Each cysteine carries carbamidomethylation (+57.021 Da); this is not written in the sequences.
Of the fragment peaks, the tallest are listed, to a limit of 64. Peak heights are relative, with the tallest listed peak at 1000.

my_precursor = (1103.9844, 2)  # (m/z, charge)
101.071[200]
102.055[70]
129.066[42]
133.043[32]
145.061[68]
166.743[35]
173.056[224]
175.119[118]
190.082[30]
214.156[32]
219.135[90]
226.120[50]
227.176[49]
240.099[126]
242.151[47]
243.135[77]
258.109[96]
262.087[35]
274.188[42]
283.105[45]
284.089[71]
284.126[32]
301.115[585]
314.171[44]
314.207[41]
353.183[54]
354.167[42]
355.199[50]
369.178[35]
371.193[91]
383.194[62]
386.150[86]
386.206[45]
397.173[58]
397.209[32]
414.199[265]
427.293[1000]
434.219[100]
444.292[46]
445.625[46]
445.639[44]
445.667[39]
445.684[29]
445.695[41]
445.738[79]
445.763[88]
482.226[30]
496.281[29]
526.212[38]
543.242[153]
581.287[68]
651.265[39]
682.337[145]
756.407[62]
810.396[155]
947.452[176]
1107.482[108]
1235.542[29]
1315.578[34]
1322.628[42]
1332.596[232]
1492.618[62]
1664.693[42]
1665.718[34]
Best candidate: (carb)-EQLEATCPQCHQTFCVR, probability 99%
Monoisotopic mass: 2205.9354 Da | Error: +8.5 ppm | Matched intensity: 60% | Backbone bonds with an ion: 15 of 16 | Protein's organism: Homo sapiens | Residues the ladder does not order: A5-T6
Peak annotations:
101.071[200] immonium Q
102.055[70] immonium E
129.066[42] unknown
133.043[32] immonium C(cam)
145.061[68] a1
166.743[35] unknown
173.056[224] b1
175.119[118] y1
190.082[30] unknown
214.156[32] internal QL-CO
219.135[90] unknown
226.120[50] internal PQ
227.176[49] unknown
240.099[126] unknown
242.151[47] internal QL
243.135[77] internal LE
258.109[96] unknown
262.087[35] internal TC
274.188[42] y2
283.105[45] b2-H2O
284.089[71] b2-NH3
284.126[32] unknown
301.115[585] b2
314.171[44] internal LEA
314.207[41] unknown
353.183[54] internal QLE-H2O
354.167[42] unknown
355.199[50] unknown
369.178[35] unknown
371.193[91] internal QLE
383.194[62] unknown
386.150[86] internal CPQ
386.206[45] a3
397.173[58] b3-NH3
397.209[32] unknown
414.199[265] b3
427.293[1000] unknown
434.219[100] y3
444.292[46] unknown
445.625[46] unknown
445.639[44] unknown
445.667[39] unknown
445.684[29] unknown
445.695[41] unknown
445.738[79] unknown
445.763[88] unknown
482.226[30] unknown
496.281[29] unknown
526.212[38] b4-NH3
543.242[153] b4
581.287[68] y4
651.265[39] internal PQCHQ
682.337[145] y5
756.407[62] unknown
810.396[155] y6
947.452[176] y7
1107.482[108] y8
1235.542[29] y9
1315.578[34] y10-NH3
1322.628[42] unknown
1332.596[232] y10
1492.618[62] y11
1664.693[42] unknown
1665.718[34] unknown

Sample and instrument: Species: Homo sapiens. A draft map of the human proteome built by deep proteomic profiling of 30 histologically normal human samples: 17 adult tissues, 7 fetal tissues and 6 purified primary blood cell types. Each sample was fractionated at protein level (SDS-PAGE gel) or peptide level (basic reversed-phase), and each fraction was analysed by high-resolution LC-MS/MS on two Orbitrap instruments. The digestion used trypsin. Ions fragmented via HCD.